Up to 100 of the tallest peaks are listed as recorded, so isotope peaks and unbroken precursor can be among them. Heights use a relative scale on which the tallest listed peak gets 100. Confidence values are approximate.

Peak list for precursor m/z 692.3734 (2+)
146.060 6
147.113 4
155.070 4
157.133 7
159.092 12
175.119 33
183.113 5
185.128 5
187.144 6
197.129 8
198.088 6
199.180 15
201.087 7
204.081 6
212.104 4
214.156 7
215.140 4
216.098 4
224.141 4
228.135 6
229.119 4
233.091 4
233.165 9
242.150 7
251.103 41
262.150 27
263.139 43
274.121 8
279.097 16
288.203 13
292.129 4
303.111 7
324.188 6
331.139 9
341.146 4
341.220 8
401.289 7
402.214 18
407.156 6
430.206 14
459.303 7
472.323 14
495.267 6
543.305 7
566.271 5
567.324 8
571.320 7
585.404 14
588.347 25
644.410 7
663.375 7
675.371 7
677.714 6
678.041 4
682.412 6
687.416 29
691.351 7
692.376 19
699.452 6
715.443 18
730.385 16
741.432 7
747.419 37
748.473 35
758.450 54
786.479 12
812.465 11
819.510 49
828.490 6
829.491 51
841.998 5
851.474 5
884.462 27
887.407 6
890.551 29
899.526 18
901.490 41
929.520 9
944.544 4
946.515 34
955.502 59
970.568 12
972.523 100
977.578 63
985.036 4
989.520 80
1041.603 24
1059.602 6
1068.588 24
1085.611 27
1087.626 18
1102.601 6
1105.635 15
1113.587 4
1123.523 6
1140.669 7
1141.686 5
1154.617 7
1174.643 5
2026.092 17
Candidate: DYQSAAYIALIR (90%)
Formula: C63H98N16O19; Intensity explained: 23%; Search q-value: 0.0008; Protein match: Glutamate--cysteine ligase (gshA, Q9HTY6); Location: 177-188; Organism: Pseudomonas aeruginosa; Precursor neutral mass: 1382.732 Da; Order not shown by the fragments: D1-Y2
Peak assignments: 175.12 is y1+ | 251.10 is a2+ | 279.10 is b2+ | 288.20 is y2+ | 401.29 is y3+ | 407.16 is b3+ | 472.32 is y4+ | 585.40 is y5+ | 748.47 is y6+ | 819.51 is y7+ | 890.55 is y8+ | 977.58 is y9+ | 1087.63 is y10-H2O+ | 1105.64 is y10+

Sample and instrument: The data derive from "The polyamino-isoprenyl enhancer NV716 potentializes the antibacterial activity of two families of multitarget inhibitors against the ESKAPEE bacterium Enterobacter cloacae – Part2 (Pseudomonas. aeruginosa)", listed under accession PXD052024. Organism(s): Pseudomonas aeruginosa BWHPSA046. Sample details: strain: PAO1; material: total cell lysate; extract: streptavidin enrichment of desthiobiotin-clicked proteins. Protease used: trypsin. Data were collected on Q Exactive Plus. Charge deconvolution was applied to those fragments whose charge was readable.